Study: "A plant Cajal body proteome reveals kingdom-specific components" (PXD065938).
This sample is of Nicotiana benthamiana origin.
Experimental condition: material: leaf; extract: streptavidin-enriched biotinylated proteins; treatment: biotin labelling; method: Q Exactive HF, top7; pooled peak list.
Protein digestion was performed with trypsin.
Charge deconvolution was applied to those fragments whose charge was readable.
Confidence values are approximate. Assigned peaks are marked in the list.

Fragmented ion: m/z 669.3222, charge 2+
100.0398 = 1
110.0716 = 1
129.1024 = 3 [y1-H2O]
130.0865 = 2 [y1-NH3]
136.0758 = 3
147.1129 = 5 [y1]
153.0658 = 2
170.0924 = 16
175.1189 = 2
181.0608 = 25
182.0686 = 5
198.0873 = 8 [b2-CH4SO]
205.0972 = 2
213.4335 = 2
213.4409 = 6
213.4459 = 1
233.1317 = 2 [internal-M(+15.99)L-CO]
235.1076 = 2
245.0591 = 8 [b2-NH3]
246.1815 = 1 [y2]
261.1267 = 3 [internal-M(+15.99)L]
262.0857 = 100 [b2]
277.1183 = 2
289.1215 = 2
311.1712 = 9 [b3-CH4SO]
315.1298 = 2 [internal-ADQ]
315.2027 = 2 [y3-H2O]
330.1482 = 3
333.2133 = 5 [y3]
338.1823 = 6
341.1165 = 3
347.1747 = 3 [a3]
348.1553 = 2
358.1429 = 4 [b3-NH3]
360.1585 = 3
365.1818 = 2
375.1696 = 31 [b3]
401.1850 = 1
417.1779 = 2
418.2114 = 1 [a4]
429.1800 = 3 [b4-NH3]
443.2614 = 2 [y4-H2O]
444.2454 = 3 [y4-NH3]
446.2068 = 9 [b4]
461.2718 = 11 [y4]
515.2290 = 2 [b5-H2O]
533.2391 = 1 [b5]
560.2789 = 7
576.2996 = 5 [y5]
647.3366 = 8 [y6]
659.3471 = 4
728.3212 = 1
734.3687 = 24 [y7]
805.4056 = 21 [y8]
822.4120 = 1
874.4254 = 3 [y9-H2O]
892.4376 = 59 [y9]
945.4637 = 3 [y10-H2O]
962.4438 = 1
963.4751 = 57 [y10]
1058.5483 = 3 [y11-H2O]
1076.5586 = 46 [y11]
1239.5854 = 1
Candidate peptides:
1. NM(+15.99)LASASADQSVK (confidence 99%)
Modifications: oxidation on M2; Chemical formula: C53H92N16O22S; Precursor error: +0.4 ppm; Matched intensity: 81%; Stretches of unproven order: N1-M2